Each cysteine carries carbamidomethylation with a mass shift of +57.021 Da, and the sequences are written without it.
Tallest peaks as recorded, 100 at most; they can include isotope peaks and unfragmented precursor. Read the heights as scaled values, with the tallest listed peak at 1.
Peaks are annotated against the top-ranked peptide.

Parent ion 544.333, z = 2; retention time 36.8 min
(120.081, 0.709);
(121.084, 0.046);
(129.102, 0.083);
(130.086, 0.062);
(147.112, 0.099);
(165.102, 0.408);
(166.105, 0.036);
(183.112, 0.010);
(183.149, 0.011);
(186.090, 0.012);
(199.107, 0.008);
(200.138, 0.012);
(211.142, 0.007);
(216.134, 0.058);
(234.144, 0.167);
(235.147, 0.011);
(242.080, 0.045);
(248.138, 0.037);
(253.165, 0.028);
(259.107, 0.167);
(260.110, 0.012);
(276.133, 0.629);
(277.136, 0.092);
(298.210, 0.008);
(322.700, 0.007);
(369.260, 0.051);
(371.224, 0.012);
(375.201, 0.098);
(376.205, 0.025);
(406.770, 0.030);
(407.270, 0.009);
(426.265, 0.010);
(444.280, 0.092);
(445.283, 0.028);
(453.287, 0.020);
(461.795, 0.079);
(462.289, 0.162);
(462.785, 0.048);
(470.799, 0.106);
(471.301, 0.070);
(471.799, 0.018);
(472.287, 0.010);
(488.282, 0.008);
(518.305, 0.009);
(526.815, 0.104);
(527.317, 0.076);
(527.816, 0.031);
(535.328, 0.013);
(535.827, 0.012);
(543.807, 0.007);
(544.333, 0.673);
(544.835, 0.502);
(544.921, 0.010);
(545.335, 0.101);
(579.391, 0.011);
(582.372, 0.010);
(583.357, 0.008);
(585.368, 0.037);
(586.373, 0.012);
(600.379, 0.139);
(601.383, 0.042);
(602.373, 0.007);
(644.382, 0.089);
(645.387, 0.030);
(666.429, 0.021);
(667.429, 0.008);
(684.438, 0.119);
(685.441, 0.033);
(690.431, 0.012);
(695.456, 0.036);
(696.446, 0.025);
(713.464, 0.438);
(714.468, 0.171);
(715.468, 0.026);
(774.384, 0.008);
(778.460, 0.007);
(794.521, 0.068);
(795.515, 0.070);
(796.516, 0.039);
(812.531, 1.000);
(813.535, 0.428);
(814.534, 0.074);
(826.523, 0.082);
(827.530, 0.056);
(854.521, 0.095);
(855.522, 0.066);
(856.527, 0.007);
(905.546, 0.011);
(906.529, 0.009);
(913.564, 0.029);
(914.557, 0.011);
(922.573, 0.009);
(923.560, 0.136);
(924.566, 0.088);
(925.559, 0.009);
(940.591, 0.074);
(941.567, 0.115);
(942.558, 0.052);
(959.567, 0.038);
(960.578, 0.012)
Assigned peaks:
y_7	812.531
imm(F)	120.081
prec^2	544.333
b_2	276.133
prec^2 13C	544.835
y_6	713.464
y_7 13C	813.535
y_6 13C	714.468
y_2	234.144
b_2-NH3	259.107
y_8-NH3^2	462.289
y_5	600.379
y_8^2	470.799
prec^2 13C2	545.335
y_1	147.112
b_3	375.201
b_7	854.521
b_2 13C	277.136
y_4	444.280
b_5	644.382
y_1-H2O	129.102
a_7	826.523
y_8-H2O^2	461.795
y_7 13C2	814.534
y_8	940.591
y_8^2 13C	471.301
y_7-H2O	794.521
b_7 13C	855.522
y_1-NH3	130.086
y_2-H2O	216.134
a_7 13C	827.530
int VLR	369.260
imm(F) 13C	121.084
y_5 13C	601.383
a_2	248.138
y_6-H2O	695.456
y_7^2	406.770
b_5 13C	645.387
y_4 13C	445.283
y_6 13C2	715.468
b_3 13C	376.205
y_8^2 13C2	471.799
prec-H2O^2	535.328
b_6^2	371.224
b_2-NH3 13C	260.110
prec-H2O^2 13C	535.827
int PI-CO	183.149
y_2 13C	235.147
y_5-H2O	582.372
y_4-H2O	426.265
y_8-H2O	922.573
y_7^2 13C	407.270
b_4	488.282
y_5-NH3	583.357
int PI	211.142
b_7 13C2	856.527
b_5^2	322.700
Candidates, best first:
  FQVLRPISK - almost certain, 99%
PTMs: none
Formula: C51H86N14O12
Theoretical neutral mass: 1086.6550 Da
Explained intensity: 80%
Bond coverage: 8 of 8
From protein: ATP-dependent RNA helicase homolog DQX1 (DQX1, Q8TE96)
Organism: Homo sapiens
Neutral mass: 1086.651 Da
Residues the ladder does not order: none

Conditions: The sample was prepared from Homo sapiens. Fragmentation type: HCD.